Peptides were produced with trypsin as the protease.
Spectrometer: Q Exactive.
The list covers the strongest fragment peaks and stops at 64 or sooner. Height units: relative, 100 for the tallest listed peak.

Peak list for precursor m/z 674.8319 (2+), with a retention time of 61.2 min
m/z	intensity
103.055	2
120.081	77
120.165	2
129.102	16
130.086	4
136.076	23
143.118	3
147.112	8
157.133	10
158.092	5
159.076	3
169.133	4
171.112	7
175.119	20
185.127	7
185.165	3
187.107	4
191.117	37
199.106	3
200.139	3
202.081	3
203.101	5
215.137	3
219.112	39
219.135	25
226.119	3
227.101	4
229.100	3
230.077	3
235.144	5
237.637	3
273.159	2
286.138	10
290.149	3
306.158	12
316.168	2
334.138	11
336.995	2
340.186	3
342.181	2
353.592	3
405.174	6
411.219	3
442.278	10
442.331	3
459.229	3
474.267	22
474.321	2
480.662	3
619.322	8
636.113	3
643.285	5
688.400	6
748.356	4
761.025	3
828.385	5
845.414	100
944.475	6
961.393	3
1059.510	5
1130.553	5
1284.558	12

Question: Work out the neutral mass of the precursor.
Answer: Multiplying (m/z − 1.00728) by 2 gives a neutral mass of 1347.649 Da.

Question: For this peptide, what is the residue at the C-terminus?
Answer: Arginine (R)

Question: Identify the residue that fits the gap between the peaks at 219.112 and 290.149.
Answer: Difference 71.037, in line with alanine (A) (residue mass 71.037).

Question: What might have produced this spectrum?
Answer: AFADVPELAEMR
Estimated confidence: 99%
Lower-ranked matches: none

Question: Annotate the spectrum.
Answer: 120.08 imm. F | 157.13 LA-CO internal | 158.09 y1-NH3 | 175.12 y1 | 185.13 LA internal | 191.12 a2 | 199.11 PE-CO internal | 219.11 b2 | 227.10 PE internal | 286.14 ADV internal | 290.15 b3 | 306.16 y2 | 334.14 FAD internal | 340.19 PEL internal | 405.17 b4 | 411.22 PELA internal | 619.32 y5 | 748.36 y6 | 828.39 y7-NH3 | 845.41 y7 | 944.48 y8 | 1059.51 y9 | 1130.55 y10